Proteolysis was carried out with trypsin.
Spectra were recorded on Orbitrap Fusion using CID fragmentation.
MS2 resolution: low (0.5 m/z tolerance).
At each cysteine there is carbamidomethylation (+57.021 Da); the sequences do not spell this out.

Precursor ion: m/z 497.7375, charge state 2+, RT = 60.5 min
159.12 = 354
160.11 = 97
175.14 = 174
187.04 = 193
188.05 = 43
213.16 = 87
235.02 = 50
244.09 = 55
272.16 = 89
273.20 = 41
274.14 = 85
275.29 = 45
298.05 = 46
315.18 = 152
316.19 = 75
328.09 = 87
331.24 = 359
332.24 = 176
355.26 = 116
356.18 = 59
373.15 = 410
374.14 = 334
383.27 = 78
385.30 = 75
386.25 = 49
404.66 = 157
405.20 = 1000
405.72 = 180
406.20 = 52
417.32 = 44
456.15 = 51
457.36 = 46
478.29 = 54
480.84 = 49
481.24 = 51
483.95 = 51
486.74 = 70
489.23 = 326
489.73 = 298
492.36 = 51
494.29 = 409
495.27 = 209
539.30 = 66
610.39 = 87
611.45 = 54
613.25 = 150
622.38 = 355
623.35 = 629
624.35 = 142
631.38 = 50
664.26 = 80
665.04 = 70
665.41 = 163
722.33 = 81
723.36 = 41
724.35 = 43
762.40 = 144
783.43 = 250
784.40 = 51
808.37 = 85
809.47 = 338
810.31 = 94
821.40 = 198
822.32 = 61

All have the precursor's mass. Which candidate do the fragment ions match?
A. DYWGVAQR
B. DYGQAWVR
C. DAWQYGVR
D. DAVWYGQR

Answer: C

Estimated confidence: confident
Assignments:
| m/z | ion |
|---|---|
| 405.20 | y6++ |
| 373.15 | b3 |
| 494.29 | y4 |
| 331.24 | y3 |
| 622.38 | y5 |
| 489.23 | precursor-H2O++ |
| 187.04 | b2 |
| 175.14 | y1 |
| 355.26 | b3-H2O |
| 274.14 | y2 |
| 808.37 | y6 |
| 664.26 | b5 |